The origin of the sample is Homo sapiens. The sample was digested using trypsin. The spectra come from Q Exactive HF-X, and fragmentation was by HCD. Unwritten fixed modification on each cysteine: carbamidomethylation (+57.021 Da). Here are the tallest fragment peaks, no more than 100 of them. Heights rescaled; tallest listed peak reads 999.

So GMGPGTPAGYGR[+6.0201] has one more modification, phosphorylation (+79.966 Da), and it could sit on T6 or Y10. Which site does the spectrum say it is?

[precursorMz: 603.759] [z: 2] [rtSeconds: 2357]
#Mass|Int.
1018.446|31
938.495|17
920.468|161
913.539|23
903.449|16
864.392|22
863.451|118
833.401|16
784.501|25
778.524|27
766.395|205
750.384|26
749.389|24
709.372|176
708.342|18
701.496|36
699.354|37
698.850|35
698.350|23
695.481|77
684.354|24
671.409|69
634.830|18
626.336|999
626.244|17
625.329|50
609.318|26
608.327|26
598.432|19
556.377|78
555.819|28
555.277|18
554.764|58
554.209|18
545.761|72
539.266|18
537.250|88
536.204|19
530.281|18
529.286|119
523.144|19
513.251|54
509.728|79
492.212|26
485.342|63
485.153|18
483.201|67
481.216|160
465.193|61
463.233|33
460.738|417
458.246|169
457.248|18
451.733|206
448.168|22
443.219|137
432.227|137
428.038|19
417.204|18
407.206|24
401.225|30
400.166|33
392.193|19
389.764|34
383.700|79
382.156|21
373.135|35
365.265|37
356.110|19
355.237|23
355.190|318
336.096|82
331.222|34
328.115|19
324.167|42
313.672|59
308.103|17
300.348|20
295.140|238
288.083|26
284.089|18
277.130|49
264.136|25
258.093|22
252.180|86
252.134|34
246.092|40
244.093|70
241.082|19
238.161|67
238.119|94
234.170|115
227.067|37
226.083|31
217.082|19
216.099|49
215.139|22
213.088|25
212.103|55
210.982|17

y4 at 458.246, y5 at 529.286 and y6 at 626.336: consistent with T6, not with Y10. Result: site T6, GMGPGT[+79.9663]PAGYGR[+6.0201].

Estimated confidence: near certain
Ions assigned: 212.103 (internal GPG) | 238.161 (y2) | 246.092 (b3) | 313.672 (y6^2+) | 336.096 (internal PGT[+79.9663]) | 355.190 (y7-98^2+) | 382.156 (b5-18) | 383.700 (y8-98^2+) | 400.166 (b5) | 401.225 (y3) | 432.227 (y9-98^2+) | 458.246 (y4) | 460.738 (y10-98^2+) | 481.216 (y9^2+) | 483.201 (b6-98) | 509.728 (y10^2+) | 529.286 (y5) | 554.764 (precursor-98^2+) | 626.336 (y6) | 709.372 (y7-98) | 766.395 (y8-98) | 863.451 (y9-98) | 920.468 (y10-98) | 1018.446 (y10)